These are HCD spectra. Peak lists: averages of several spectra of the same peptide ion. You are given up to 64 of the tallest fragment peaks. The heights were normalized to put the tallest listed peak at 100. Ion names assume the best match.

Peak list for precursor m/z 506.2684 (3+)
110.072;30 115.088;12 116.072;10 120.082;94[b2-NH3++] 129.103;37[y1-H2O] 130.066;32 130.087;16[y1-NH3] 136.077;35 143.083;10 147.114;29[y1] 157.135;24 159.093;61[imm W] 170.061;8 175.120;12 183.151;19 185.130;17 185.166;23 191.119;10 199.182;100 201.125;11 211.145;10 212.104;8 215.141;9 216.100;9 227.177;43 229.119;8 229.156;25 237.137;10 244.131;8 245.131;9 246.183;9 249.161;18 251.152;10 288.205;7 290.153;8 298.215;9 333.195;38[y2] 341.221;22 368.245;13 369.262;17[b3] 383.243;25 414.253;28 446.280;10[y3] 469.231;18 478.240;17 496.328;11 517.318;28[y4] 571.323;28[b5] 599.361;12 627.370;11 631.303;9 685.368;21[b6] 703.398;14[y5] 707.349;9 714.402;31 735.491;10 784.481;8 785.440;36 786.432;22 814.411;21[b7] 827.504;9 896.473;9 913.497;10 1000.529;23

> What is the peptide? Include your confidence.
RVLSDNEWAIWK
How sure: secure

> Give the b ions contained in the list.
b3, b5, b6 and b7.